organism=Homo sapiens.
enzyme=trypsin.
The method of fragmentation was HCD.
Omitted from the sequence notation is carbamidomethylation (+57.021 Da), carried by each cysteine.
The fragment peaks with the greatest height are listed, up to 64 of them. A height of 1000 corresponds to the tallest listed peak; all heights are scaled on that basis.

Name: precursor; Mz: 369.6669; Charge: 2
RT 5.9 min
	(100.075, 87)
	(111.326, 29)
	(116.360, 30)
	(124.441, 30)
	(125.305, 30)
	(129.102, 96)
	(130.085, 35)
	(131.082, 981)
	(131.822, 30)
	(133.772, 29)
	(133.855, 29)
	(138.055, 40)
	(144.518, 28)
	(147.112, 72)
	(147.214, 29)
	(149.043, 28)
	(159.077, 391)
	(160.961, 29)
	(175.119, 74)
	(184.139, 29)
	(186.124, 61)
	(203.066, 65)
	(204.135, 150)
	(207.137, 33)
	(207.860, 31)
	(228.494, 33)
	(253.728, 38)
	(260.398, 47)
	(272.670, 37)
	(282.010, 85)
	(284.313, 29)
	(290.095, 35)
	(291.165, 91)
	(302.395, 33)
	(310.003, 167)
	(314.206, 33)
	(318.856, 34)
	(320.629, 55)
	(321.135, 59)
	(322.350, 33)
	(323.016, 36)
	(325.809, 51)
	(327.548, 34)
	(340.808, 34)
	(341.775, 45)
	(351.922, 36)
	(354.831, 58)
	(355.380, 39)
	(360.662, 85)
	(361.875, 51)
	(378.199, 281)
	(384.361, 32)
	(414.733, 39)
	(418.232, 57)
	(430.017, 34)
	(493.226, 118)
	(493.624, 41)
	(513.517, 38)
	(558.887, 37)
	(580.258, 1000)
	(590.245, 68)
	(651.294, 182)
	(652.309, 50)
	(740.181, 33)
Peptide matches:
1) SASDSSGK (0.99)
Intensity explained: 63% | Bonds covered: 7 of 7 | Source protein: Protein TFG (TFG, Q92734) | Position in protein: 148-155 | Species: Homo sapiens | Order not fixed by the main ion series: none
Explained peaks: 129.10: y1-H2O, 130.09: y1-NH3, 131.08: a2, 147.11: y1, 159.08: b2, 186.12: y2-H2O, 203.07: int(SD), 204.14: y2, 291.17: y3, 360.66: p-H2O^2, 378.20: y4, 493.23: y5, 580.26: y6, 651.29: y7